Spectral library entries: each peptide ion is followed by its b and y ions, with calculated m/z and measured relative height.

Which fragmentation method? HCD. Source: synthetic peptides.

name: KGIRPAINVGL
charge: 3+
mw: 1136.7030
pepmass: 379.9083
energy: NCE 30
mz: [425.77, 132.10, 850.53, 189.12, 368.75, 736.48, 475.30, 186.12, 623.40, 312.20, 455.31, 503.81]
y: [100.0, 49.0, 38.0, 28.0, 18.0, 16.0, 8.0, 7.0, 6.0, 5.0, 3.0, 3.0]
annotation: ["b(8)++", "y(1)+", "b(8)+", "y(2)+", "b(7)++", "b(7)+", "b(9)++", "b(2)+", "b(6)+", "b(6)++", "b(4)+", "b(10)++"]

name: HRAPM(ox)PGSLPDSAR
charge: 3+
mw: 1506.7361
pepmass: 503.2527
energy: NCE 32
mz: [545.27, 305.15, 899.46, 333.19, 425.70, 273.14, 609.29, 382.19, 482.25, 745.38, 450.23, 231.63, 658.35, 802.41, 448.22, 175.12, 294.17, 365.20, 183.11, 685.85, 353.68, 850.40, 963.48, 329.68, 588.28]
y: [100.0, 52.0, 34.0, 27.0, 26.0, 25.0, 24.0, 23.0, 22.0, 22.0, 15.0, 13.0, 11.0, 11.0, 10.0, 6.0, 5.0, 5.0, 4.0, 4.0, 3.0, 3.0, 3.0, 2.0, 1.0]
annotation: ["y(5)+", "b(5)++", "y(9)+", "y(3)+", "b(8)++", "y(5)++", "b(5)+", "b(7)++", "b(9)++", "y(7)+", "y(9)++", "b(4)++", "y(6)+", "y(8)+", "y(4)+", "y(1)+", "b(2)+", "b(3)+", "b(3)++", "y(13)++", "b(6)++", "b(8)+", "b(9)+", "y(6)++", "b(11)++"]

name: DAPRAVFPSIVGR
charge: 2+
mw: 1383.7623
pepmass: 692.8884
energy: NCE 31
mz: [635.37, 599.86, 628.38, 945.55, 775.45, 175.12, 757.40, 874.51, 440.23, 941.48, 1054.57, 1210.66, 610.33]
y: [100.0, 8.0, 6.0, 6.0, 5.0, 4.0, 3.0, 3.0, 2.0, 2.0, 2.0, 2.0, 1.0]
annotation: ["y(12)++", "y(11)++", "y(6)+", "y(9)+", "y(7)+", "y(1)+", "b(7)+", "y(8)+", "b(4)+", "b(9)+", "b(10)+", "b(12)+", "b(6)+"]